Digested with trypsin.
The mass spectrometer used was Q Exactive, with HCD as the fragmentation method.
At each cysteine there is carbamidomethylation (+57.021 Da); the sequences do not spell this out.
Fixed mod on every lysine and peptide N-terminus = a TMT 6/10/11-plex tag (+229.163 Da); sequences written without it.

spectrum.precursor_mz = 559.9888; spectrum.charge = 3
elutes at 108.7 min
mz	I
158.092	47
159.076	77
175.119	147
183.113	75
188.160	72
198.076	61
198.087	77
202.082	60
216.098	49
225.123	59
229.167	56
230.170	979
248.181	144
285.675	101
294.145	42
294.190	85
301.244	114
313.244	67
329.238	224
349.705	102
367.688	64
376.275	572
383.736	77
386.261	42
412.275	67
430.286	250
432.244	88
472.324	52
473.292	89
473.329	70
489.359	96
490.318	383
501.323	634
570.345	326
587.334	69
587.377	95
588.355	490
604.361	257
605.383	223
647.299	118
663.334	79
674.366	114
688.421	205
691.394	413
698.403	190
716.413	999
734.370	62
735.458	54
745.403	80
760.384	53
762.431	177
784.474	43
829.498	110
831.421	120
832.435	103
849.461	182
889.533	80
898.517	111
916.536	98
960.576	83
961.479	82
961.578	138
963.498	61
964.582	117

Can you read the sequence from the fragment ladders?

Precursor m/z 559.9888 at 3+ works out to 1676.945 Da neutral mass.

y-ion series, C-terminus onward, starting at 19.018 (water plus a proton):
y1 376.275: +357.257 = K(+229.16)
y2 490.318: +114.043 = N
y3 604.361: +114.043 = N
y4 691.394: +87.033 = S
y5 762.431: +71.037 = A
y6 849.461: +87.030 = S
Gap from the last y ion to MH+: 828.49 = a gap of unknown composition

b ladder from the N-terminus, baseline proton = 1.007:
b1 329.238: +328.231 = V with the terminal +229.16
b2 430.286: +101.048 = T
b3 501.323: +71.037 = A
b4 588.355: +87.032 = S
b5 716.413: +128.058 = Q
b6 829.498: +113.085 = L/I
b7 916.536: +87.038 = S

Assigned peptide VTASQLSASNNK, theoretical mass 1676.946 Da. The masses do not tell L from I, so that choice is not read from the ladders.

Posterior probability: 0.99
Ion assignments: {"376.28": "y1", "490.32": "y2", "604.36": "y3", "691.39": "y4", "762.43": "y5", "849.46": "y6", "329.24": "b1", "430.29": "b2", "501.32": "b3", "588.36": "b4", "716.41": "b5", "829.50": "b6", "916.54": "b7", "473.29": "y2-17", "587.33": "y3-17", "674.37": "y4-17", "745.40": "y5-17", "832.44": "y6-17", "412.28": "b2-18", "570.35": "b4-18", "698.40": "b5-18", "898.52": "b7-18", "301.24": "a1", "473.33": "a3", "688.42": "a5", "159.08": "internal AS", "198.09": "internal SQ-18", "202.08": "internal SN", "216.10": "internal SQ", "230.17": "whole tag"}
Looks chimeric with: CQELALR [z=2] - y1 175.12, y4 472.32, b3 647.30, b4 760.38, b5 831.42